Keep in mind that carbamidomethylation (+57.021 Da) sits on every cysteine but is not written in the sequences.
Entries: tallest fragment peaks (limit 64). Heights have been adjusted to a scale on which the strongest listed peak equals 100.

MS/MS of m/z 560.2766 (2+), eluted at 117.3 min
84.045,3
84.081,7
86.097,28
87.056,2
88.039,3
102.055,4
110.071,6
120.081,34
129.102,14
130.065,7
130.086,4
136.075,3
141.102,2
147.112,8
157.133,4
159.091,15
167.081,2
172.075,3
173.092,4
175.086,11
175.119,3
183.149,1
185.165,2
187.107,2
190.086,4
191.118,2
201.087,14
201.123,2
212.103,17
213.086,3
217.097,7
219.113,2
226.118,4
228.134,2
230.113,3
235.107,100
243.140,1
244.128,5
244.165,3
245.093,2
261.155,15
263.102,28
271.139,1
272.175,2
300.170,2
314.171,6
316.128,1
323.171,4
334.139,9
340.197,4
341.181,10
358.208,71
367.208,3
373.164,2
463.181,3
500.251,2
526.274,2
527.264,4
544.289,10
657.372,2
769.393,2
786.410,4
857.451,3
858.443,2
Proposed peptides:
- DFAELWPNK	0.99
Explained intensity: 84%; Backbone bonds with an ion: 7 of 8; Residues whose order the peaks leave open: D1-F2
Fragment ions:
84.045	E-H2O immonium
84.081	K-NH3 immonium
86.097	L/I immonium
87.056	N immonium
88.039	a1
102.055	E immonium
120.081	F immonium
129.102	y1-H2O
130.086	y1-NH3
147.112	y1
159.091	W immonium
173.092	int. AE-CO
191.118	int. FA-CO
201.087	int. AE
212.103	int. PN
219.113	int. FA
235.107	a2
244.128	y2-NH3
245.093	b2-H2O
261.155	y2
263.102	b2
272.175	int. LW-CO
300.170	int. LW
314.171	int. AEL
316.128	b3-H2O
334.139	b3
340.197	y3-H2O
341.181	y3-NH3
358.208	y3
463.181	b4
500.251	int. AELW
526.274	y4-H2O
527.264	y4-NH3
544.289	y4
657.372	y5
769.393	y6-NH3
786.410	y6
857.451	y7

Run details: Organism: Schistosoma mansoni. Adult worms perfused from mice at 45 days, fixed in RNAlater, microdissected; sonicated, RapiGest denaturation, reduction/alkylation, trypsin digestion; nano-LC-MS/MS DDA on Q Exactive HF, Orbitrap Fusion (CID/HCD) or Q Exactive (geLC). Experimental condition: material: male head; time: adult, 45 days after mouse infection; sex: male. The peptides come from proteins digested with trypsin.